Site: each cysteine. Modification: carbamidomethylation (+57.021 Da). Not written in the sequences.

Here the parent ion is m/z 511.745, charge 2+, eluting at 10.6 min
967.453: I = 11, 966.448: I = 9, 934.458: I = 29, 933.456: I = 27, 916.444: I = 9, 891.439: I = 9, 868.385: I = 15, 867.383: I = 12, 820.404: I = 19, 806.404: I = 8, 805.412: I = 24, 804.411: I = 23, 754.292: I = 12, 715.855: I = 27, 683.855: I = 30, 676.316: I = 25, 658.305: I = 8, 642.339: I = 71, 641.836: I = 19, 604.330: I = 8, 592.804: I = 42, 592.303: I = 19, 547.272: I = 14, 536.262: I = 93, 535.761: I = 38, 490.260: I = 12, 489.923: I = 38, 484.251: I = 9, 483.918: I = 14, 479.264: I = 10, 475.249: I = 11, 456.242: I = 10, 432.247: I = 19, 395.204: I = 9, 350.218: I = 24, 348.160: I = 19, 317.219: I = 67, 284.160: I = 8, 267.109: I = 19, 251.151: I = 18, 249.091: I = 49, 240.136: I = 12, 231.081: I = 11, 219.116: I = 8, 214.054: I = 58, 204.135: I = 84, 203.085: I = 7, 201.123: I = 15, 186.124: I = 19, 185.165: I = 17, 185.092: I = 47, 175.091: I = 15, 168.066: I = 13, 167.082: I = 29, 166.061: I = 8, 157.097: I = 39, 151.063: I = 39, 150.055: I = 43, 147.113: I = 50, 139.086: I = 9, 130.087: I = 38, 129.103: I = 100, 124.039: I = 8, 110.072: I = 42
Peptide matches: {"MATDSGVVDK": 0.85, "MAESEEAKK": 0.05}
The fragments do not clearly separate these candidates.
Formula: C41H71N11O17S | Share of listed intensity explained: 15% | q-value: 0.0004 | Protein: Low molecular weight phosphotyrosine protein phosphatase (acp1, F1QH99) | Protein's organism: Danio rerio | Observed mass: 1021.475 Da
Assignments, taking the likeliest candidate:
967.453: I = 11 <n/a>, 966.448: I = 9 <n/a>, 934.458: I = 29 <n/a>, 933.456: I = 27 <n/a>, 916.444: I = 9 <n/a>, 891.439: I = 9 <y9>, 868.385: I = 15 <n/a>, 867.383: I = 12 <n/a>, 820.404: I = 19 <y8>, 806.404: I = 8 <n/a>, 805.412: I = 24 <n/a>, 804.411: I = 23 <n/a>, 754.292: I = 12 <n/a>, 715.855: I = 27 <n/a>, 683.855: I = 30 <n/a>, 676.316: I = 25 <n/a>, 658.305: I = 8 <n/a>, 642.339: I = 71 <n/a>, 641.836: I = 19 <n/a>, 604.330: I = 8 <y6>, 592.804: I = 42 <n/a>, 592.303: I = 19 <n/a>, 547.272: I = 14 <n/a>, 536.262: I = 93 <n/a>, 535.761: I = 38 <n/a>, 490.260: I = 12 <n/a>, 489.923: I = 38 <n/a>, 484.251: I = 9 <n/a>, 483.918: I = 14 <n/a>, 479.264: I = 10 <n/a>, 475.249: I = 11 <n/a>, 456.242: I = 10 <n/a>, 432.247: I = 19 <n/a>, 395.204: I = 9 <n/a>, 350.218: I = 24 <n/a>, 348.160: I = 19 <n/a>, 317.219: I = 67 <n/a>, 284.160: I = 8 <n/a>, 267.109: I = 19 <n/a>, 251.151: I = 18 <n/a>, 249.091: I = 49 <n/a>, 240.136: I = 12 <n/a>, 231.081: I = 11 <n/a>, 219.116: I = 8 <n/a>, 214.054: I = 58 <n/a>, 204.135: I = 84 <n/a>, 203.085: I = 7 <b2>, 201.123: I = 15 <n/a>, 186.124: I = 19 <n/a>, 185.165: I = 17 <n/a>, 185.092: I = 47 <n/a>, 175.091: I = 15 <a2>, 168.066: I = 13 <n/a>, 167.082: I = 29 <n/a>, 166.061: I = 8 <n/a>, 157.097: I = 39 <n/a>, 151.063: I = 39 <n/a>, 150.055: I = 43 <n/a>, 147.113: I = 50 <y1>, 139.086: I = 9 <n/a>, 130.087: I = 38 <y1-NH3>, 129.103: I = 100 <y1-H2O>, 124.039: I = 8 <n/a>, 110.072: I = 42 <n/a>
Likely co-fragmented peptide: TM[+15.9949]VIHEKEDDLGK (3+), giving y2 204.14, b2 249.09, y3 317.22, b3 348.16, y4 432.25, y5 547.27, y6 676.32, y7 804.41, y8 933.46

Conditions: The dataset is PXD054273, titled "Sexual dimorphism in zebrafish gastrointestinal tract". Species of origin: Danio rerio. Experimental condition: material: gastrointestinal tract. The enzyme used for digestion was trypsin. Spectra from Q Exactive HF, fragmentation method HCD.